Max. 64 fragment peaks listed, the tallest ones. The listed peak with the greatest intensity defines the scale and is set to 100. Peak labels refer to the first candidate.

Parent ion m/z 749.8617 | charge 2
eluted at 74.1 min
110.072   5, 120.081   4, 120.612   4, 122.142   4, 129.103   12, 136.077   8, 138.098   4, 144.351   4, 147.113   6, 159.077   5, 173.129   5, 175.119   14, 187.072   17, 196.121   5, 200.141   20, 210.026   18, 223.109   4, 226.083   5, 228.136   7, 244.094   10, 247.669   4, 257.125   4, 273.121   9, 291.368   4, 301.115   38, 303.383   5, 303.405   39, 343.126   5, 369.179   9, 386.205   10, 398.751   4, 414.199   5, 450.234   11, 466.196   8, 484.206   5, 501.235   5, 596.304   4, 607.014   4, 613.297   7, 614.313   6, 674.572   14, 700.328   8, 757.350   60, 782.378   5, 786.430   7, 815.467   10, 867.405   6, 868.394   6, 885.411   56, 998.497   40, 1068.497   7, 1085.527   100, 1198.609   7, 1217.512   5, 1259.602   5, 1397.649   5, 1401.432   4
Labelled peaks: 1085.527 is y10 | 757.350 is y7 | 885.411 is y8 | 998.497 is y9 | 301.115 is b3 | 200.141 is int NI-CO | 187.072 is b2 | 175.119 is y1 | 450.234 is y4 | 386.205 is a4 | 244.094 is int EN | 273.121 is a3 | 700.328 is y6 | 136.077 is imm Y | 613.297 is y5 | 1198.609 is y11 | 1068.497 is y10-NH3 | 228.136 is int NI | 614.313 is b6 | 867.405 is y8-H2O | 484.206 is b5-NH3 | 414.199 is b4 | 782.378 is b8-NH3 | 501.235 is b5 | 159.077 is a2 | 226.083 is int EN-H2O | 596.304 is b6-H2O
ID: GENISLQGSYSSTR
Certainty: 0.99
Modifications: none
Theoretical neutral mass: 1497.7059 Da
Precursor mass error: +1.9 ppm
Matched intensity: 69%
Bonds covered: 10 of 13
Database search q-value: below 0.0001
Organism: Drosophila melanogaster
Measured neutral mass: 1497.709 Da

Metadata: Sample organism: Drosophila melanogaster. Peptides were generated by digestion with trypsin. Peptides were fragmented with HCD.